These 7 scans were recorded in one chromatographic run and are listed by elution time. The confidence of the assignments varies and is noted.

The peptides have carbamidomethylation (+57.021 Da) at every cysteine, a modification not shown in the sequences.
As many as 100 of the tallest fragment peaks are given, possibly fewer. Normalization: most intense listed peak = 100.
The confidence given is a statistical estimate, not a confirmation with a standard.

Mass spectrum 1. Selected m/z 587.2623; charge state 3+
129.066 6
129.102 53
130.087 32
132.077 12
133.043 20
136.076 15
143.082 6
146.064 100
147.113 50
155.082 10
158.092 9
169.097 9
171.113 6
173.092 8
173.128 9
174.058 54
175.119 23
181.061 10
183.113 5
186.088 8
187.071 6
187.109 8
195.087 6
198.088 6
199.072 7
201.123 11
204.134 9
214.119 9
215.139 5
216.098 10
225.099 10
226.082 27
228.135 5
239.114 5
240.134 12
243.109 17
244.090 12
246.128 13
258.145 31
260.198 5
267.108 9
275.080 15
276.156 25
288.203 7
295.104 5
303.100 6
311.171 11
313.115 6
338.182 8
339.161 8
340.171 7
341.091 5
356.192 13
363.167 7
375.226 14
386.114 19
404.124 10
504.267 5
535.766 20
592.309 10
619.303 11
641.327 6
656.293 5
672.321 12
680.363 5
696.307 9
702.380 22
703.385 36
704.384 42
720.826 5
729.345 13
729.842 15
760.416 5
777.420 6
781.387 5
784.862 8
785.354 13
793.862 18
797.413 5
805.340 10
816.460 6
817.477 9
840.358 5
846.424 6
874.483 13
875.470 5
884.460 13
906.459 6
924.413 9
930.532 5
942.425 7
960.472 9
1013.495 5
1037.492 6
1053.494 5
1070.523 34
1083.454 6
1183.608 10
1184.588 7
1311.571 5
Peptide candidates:
* [Acetyl]-MENCLGESRHEVEK - 99%
Mods: acetylation on the N-terminus; Precursor mass error: -0.8 ppm
Peak assignments: 147.113 [y1] | 276.156 [y2] | 375.226 [y3] | 504.267 [y4] | 641.327 [y5] | 884.460 [y7] | 1013.495 [y8] | 1070.523 [y9] | 535.766 [y9^2+] | 1183.608 [y10] | 592.309 [y10^2+] | 672.321 [y11^2+] | 729.345 [y12^2+] | 793.862 [y13^2+] | 174.058 [b1] | 303.100 [b2] | 129.102 [y1-H2O] | 130.087 [y1-NH3] | 258.145 [y2-H2O] | 1053.494 [y9-NH3] | 720.826 [y12-NH3^2+] | 784.862 [y13-H2O^2+] | 785.354 [y13-NH3^2+] | 146.064 [a1] | 386.114 [int ENC-H2O] | 404.124 [int ENC] | 133.043 [Imm-C(cam)] | 729.842 [y12^2+ M+1]

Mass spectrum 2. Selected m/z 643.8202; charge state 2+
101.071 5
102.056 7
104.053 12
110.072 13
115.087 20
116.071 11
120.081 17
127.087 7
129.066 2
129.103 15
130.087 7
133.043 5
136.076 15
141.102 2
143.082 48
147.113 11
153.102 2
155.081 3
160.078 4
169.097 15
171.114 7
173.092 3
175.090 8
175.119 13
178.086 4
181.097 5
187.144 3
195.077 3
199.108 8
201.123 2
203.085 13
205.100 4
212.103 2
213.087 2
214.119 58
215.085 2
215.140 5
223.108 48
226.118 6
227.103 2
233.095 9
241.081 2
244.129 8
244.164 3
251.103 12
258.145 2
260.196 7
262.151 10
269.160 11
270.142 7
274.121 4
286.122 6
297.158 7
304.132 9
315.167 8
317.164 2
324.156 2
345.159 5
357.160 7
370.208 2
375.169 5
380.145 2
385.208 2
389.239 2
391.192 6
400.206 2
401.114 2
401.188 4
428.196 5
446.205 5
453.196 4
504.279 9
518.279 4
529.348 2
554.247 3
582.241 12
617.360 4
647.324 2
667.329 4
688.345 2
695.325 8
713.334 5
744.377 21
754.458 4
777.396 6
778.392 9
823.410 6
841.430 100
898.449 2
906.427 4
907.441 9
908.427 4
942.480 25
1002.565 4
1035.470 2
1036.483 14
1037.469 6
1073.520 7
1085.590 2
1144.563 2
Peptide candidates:
* AAAMTPPEEELK - 99%
Mods: none; Precursor mass error: +2.7 ppm
Peak assignments: 147.113 [y1] | 260.196 [y2] | 389.239 [y3] | 518.279 [y4] | 647.324 [y5] | 744.377 [y6] | 841.430 [y7] | 942.480 [y8] | 1073.520 [y9] | 1144.563 [y10] | 143.082 [b2] | 214.119 [b3] | 345.159 [b4] | 446.205 [b5] | 129.103 [y1-H2O] | 130.087 [y1-NH3] | 823.410 [y7-H2O] | 428.196 [b5-H2O] | 115.087 [a2] | 317.164 [a4] | 171.114 [int TP-CO] | 175.090 [int AM-CO] | 181.097 [int TP-H2O] | 199.108 [int TP] | 203.085 [int AM] | 205.100 [int MT-CO] | 215.085 [int MT-H2O] | 227.103 [int PE] | 233.095 [int MT] | 274.121 [int AAM] | 286.122 [int AMT-H2O] | 304.132 [int AMT] | 324.156 [int PPE] | 375.169 [int AAMT] | 401.188 [int AMTP] | 453.196 [int PPEE] | 582.241 [int PPEEE] | 695.325 [int PPEEEL] | 102.056 [Imm-E] | 104.053 [Imm-M]

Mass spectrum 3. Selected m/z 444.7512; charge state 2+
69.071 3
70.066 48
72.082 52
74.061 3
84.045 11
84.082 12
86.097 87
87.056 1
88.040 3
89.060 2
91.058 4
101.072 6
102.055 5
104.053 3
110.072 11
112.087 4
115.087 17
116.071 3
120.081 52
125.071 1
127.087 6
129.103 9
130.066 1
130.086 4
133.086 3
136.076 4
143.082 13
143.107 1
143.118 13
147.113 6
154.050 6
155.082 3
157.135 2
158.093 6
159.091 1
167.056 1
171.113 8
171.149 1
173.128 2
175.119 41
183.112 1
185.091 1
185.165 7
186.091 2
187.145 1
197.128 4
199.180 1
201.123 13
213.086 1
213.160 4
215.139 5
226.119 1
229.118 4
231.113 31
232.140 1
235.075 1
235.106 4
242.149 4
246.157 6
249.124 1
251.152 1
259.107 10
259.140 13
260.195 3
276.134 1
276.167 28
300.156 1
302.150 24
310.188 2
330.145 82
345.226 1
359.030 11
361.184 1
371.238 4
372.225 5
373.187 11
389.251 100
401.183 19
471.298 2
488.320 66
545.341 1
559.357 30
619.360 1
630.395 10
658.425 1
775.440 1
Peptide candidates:
* [Gln->pyro-Glu]-QFAAVLTR - 99%
Mods: cyclisation to pyroglutamate on the N-terminus; Precursor mass error: +1.5 ppm
Peak assignments: 175.119 [y1] | 276.167 [y2] | 389.251 [y3] | 488.320 [y4] | 559.357 [y5] | 630.395 [y6] | 259.107 [b2] | 330.145 [b3] | 401.183 [b4] | 158.093 [y1-NH3] | 259.140 [y2-NH3] | 371.238 [y3-H2O] | 372.225 [y3-NH3] | 84.045 [a1] | 231.113 [a2] | 302.150 [a3] | 373.187 [a4] | 115.087 [int AA-CO] | 143.082 [int AA] | 143.118 [int AV-CO] | 171.113 [int AV] | 185.165 [int VL-CO] | 187.145 [int LT-CO] | 197.128 [int LT-H2O] | 213.160 [int VL] | 215.139 [int LT] | 242.149 [int AAV] | 72.082 [Imm-V] | 74.061 [Imm-T] | 86.097 [Imm-L/I] | 101.072 [Imm-Q] | 112.087 [Imm-R-NH3] | 120.081 [Imm-F]

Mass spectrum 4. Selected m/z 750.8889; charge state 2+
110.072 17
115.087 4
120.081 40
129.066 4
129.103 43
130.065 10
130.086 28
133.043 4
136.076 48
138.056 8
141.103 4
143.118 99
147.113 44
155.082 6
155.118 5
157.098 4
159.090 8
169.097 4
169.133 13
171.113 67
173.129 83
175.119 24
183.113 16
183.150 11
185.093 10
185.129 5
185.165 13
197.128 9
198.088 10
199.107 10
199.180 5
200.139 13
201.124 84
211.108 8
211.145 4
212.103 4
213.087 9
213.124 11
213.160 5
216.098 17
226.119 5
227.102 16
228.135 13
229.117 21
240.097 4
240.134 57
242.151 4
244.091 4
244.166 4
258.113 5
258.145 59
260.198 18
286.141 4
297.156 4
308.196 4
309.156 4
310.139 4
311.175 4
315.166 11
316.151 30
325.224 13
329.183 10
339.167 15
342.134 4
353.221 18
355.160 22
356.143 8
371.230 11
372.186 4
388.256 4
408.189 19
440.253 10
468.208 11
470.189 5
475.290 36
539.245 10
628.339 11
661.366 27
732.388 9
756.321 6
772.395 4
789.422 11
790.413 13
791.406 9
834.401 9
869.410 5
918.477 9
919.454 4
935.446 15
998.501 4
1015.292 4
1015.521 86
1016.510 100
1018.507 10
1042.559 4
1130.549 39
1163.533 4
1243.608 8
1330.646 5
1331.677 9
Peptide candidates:
* GISLNPEQ[Deamidated]WSQLK - 60%
* GISLN[Deamidated]PEQWSQLK - 35%
Positional isomers that this scan does not fully resolve.
Peak assignments for the first candidate: 147.113 [y1] | 260.198 [y2] | 388.256 [y3] | 475.290 [y4] | 661.366 [y5] | 790.413 [y6] | 919.454 [y7] | 1016.510 [y8] | 1130.549 [y9] | 171.113 [b2] | 258.145 [b3] | 371.230 [b4] | 129.103 [y1-H2O] | 130.086 [y1-NH3] | 772.395 [y6-H2O] | 998.501 [y8-H2O] | 240.134 [b3-H2O] | 353.221 [b4-H2O] | 143.118 [a2] | 297.156 [int SLN-H2O] | 315.166 [int SLN] | 329.183 [int SQL] | 470.189 [int NPEQ[Deamidated]] | 159.090 [Imm-W]

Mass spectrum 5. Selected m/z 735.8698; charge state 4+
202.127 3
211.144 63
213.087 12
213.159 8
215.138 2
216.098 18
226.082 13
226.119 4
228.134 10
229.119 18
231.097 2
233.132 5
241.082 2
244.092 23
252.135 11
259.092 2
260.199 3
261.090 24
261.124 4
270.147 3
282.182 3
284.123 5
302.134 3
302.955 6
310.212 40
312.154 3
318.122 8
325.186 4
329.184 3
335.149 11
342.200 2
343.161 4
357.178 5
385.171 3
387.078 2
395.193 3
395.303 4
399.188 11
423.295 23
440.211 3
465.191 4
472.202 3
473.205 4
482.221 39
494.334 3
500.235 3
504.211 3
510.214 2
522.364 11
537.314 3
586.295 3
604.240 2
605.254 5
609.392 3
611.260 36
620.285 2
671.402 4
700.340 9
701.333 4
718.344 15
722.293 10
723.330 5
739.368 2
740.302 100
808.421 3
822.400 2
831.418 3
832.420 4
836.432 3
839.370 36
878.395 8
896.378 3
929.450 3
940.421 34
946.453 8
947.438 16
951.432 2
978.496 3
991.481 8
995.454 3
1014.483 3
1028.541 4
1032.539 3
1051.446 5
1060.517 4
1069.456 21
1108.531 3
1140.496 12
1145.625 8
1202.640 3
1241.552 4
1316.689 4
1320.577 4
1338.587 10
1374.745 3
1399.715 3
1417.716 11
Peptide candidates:
* AIPLVLVSGNHDIGNTPTAETVEEFCR as its M+1 isotope - 50%
* AIPLVLVSGNHDIGN[Deamidated]TPTAETVEEFCR - 25%
* AIPLVLVSGN[Deamidated]HDIGNTPTAETVEEFCR - 15%
Peak assignments for the first candidate: 335.149 [y2] | 482.221 [y3] | 611.260 [y4] | 740.302 [y5] | 839.370 [y6] | 940.421 [y7] | 1069.456 [y8] | 1140.496 [y9] | 1241.552 [y10] | 1338.587 [y11] | 282.182 [b3] | 494.334 [b5] | 318.122 [y2-NH3] | 465.191 [y3-NH3] | 722.293 [y5-H2O] | 1051.446 [y8-H2O] | 1320.577 [y11-H2O] | 252.135 [int PTA-H2O] | 270.147 [int PTA] | 284.123 [int TAE-H2O] | 302.134 [int TAE] | 310.212 [int PLV] | 399.188 [int PTAE] | 423.295 [int IPLV] | 500.235 [int PTAET] | 522.364 [int PLVLV] | 609.392 [int PLVLVS]

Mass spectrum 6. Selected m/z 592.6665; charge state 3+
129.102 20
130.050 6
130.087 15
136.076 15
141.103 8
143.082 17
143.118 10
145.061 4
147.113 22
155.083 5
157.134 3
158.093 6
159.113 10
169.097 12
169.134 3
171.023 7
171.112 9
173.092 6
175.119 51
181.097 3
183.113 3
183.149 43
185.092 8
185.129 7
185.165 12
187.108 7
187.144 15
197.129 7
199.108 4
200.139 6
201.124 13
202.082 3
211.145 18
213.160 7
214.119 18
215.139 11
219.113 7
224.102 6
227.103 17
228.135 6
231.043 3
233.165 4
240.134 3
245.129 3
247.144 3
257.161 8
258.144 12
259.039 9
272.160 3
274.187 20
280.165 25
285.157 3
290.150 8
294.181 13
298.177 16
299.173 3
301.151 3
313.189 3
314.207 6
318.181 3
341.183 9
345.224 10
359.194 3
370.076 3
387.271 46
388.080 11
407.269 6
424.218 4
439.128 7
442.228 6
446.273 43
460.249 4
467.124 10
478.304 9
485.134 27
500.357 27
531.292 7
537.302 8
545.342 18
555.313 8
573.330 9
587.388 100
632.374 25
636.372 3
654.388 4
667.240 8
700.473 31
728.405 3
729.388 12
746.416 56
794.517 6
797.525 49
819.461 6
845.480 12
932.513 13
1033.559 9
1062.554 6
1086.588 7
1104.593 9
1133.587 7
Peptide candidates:
* SGLTTLVATSVNSVTGIR - 99%
Mods: none; Precursor mass error: -0.7 ppm
Peak assignments: 175.119 [y1] | 345.224 [y3] | 446.273 [y4] | 545.342 [y5] | 632.374 [y6] | 746.416 [y7] | 845.480 [y8] | 932.513 [y9] | 1033.559 [y10] | 1104.593 [y11] | 145.061 [b2] | 258.144 [b3] | 359.194 [b4] | 573.330 [b6] | 158.093 [y1-NH3] | 728.405 [y7-H2O] | 729.388 [y7-NH3] | 1086.588 [y11-H2O] | 240.134 [b3-H2O] | 341.183 [b4-H2O] | 442.228 [b5-H2O] | 555.313 [b6-H2O] | 654.388 [b7-H2O] | 272.160 [int GLT] | 301.151 [int SVN] | 314.207 [int TLV]

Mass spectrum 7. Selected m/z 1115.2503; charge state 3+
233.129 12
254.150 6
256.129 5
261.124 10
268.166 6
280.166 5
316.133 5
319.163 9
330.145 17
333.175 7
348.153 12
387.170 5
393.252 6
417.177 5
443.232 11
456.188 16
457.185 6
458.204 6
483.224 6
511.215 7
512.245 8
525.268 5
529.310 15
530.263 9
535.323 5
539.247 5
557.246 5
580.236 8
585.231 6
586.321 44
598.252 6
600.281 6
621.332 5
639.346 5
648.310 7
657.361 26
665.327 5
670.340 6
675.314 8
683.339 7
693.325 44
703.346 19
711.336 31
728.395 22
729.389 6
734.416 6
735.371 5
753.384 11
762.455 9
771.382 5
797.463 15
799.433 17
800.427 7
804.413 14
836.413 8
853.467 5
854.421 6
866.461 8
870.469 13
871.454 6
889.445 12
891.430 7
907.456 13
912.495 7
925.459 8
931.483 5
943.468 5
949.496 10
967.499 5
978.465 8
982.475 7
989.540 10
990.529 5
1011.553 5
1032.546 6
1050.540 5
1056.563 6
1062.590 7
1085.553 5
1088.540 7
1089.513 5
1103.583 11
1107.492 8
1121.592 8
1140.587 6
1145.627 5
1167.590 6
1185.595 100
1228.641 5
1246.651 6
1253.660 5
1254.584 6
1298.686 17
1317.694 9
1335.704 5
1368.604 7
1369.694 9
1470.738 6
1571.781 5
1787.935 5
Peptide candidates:
* YSPYSIPVPVPDGSSLLTTALPSMAAAAGPLDGK - 98%
Mods: none; Precursor mass error: +7.0 ppm
Peak assignments: 319.163 [y3] | 586.321 [y6] | 657.361 [y7] | 728.395 [y8] | 799.433 [y9] | 870.469 [y10] | 1088.540 [y12] | 1185.595 [y13] | 1298.686 [y14] | 348.153 [b3] | 511.215 [b4] | 598.252 [b5] | 711.336 [b6] | 907.456 [b8] | 1103.583 [b10] | 639.346 [y7-H2O] | 1167.590 [y13-H2O] | 330.145 [b3-H2O] | 580.236 [b5-H2O] | 693.325 [b6-H2O] | 889.445 [b8-H2O] | 1085.553 [b10-H2O] | 483.224 [a4] | 683.339 [a6] | 233.129 [int PY-CO] | 261.124 [int PY] | 268.166 [int GPL] | 316.133 [int PSM] | 387.170 [int PSMA] | 393.252 [int PVPV] | 458.204 [int PSMAA]

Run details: The analysed material came from Homo sapiens. Experimental condition: material: cell line; strain: HEYA8. Enzymatic digestion was performed using trypsin. Fragmentation by HCD.